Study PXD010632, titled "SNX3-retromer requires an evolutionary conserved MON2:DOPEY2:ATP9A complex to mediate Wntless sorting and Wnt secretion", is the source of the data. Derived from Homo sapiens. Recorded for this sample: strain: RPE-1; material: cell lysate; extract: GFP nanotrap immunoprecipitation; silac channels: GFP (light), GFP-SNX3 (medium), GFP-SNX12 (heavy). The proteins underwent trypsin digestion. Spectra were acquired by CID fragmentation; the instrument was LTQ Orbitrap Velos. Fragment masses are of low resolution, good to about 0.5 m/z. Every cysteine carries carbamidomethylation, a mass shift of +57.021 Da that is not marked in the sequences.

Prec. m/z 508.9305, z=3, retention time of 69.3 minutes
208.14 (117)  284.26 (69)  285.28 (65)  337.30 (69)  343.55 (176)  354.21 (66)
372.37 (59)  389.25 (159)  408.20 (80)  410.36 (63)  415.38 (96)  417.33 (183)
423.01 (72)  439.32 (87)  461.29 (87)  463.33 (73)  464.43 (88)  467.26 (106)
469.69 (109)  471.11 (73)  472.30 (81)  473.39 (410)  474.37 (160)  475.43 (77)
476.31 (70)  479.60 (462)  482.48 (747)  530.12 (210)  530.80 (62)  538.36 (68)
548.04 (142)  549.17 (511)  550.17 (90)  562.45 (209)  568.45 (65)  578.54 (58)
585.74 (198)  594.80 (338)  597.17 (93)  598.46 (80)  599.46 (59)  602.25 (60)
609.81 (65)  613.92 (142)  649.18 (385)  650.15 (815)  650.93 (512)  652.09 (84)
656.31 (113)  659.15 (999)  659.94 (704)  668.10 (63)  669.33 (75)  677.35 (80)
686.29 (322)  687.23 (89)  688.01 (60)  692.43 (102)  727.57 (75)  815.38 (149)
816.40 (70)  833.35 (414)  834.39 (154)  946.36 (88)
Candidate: AK[Label:13C(6)15N(2)]EELIFHCGFR[Label:13C(6)15N(4)]
Match probability: 0.99
PTMs: a heavy SILAC label on K2 and a heavy SILAC label on R12; Monoisotopic mass: 1523.7674 Da; Bond coverage: 10 of 11; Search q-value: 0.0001; Protein match: Pre-rRNA-processing protein TSR1 homolog (TSR1, Q2NL82); Neutral mass: 1523.770 Da
Fragment annotation: y10(2+) at 659.15 | y4 at 549.17 | y6 at 833.35 | y9(2+) at 594.80 | y5 at 686.29 | y8(2+) at 530.12 | y9-H2O(2+) at 585.74 | y6(2+) at 417.33 | y3 at 389.25 | y6 isotope at 834.39 | b2 at 208.14 | b6 at 692.43 | b10(2+) at 597.17 | y4 isotope at 550.17 | y5 isotope at 687.23 | y7 at 946.36 | y5-NH3 at 669.33 | y11(2+) at 727.57 | b3 at 337.30